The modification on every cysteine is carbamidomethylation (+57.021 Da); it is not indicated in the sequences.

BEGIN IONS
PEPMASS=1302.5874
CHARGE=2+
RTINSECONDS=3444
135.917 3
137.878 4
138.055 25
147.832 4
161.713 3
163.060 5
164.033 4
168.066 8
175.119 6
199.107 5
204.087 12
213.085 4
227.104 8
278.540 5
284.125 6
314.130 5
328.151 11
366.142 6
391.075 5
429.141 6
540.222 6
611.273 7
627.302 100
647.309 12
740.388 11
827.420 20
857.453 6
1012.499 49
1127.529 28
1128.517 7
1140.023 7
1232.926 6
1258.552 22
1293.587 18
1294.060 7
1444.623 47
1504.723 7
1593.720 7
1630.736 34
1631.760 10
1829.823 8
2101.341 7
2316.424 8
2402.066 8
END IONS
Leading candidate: PETPDASYLWWMN[Deamidated]GQSLPMSHR - very high, 99%
PTMs: deamidation on N13
Molecular formula: C116H166N30O35S2
Theoretical neutral mass: 2603.1573 Da
Error: +1.1 ppm
Cleavages seen: 13 of 21
From protein: Pregnancy-specific beta-1-glycoprotein 8 (PSG8, Q9UQ74)
Protein positions: 171-192
Protein's organism: Homo sapiens
Stretches of unproven order: P1-E2, P4-D5, S7-L9, G14-Q15, P18-H21
Peak assignments:
175.119 y1
199.107 a2
213.085 PD internal
227.104 b2
284.125 PDA internal
328.151 b3
540.222 b5
611.273 b6
627.302 y5
647.309 PDASYL internal
740.388 y6
827.420 y7
1012.499 y9
1127.529 y10
1258.552 y11
1293.587 precursor-H2O^2+
1294.060 precursor-NH3^2+
1444.623 y12
1630.736 y13

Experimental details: Sample origin: Homo sapiens. Fragmentation | HCD.